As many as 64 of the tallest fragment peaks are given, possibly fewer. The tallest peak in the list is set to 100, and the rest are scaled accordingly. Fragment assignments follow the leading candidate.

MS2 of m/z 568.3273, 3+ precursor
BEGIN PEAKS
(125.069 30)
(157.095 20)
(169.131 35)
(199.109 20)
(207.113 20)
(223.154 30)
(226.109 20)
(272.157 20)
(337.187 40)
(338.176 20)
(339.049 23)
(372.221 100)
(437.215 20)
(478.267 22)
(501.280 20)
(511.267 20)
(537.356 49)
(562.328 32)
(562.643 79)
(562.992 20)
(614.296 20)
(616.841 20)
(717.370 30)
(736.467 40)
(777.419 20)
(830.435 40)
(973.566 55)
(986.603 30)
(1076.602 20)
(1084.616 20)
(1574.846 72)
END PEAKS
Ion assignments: 372.221 [y3], 562.328 [p-H2O^3], 562.643 [p-NH3^3], 616.841 [b11^2], 736.467 [b7], 830.435 [y7], 986.603 [b9], 1084.616 [b10-NH3], 1574.846 [y14]
Sequence: KPVVLQAHLDMVPQK (fairly high)
Formula: C77H131N21O20S
Monoisotopic mass: 1701.9600 Da
Matched intensity: 43%
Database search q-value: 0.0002
Protein's organism: Escherichia coli
Order taken from the database: P2-A7, D10-M11, P13-K15

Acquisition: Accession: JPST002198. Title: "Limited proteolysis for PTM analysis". Digestion: trypsin. The peptides were measured on TripleTOF 5600.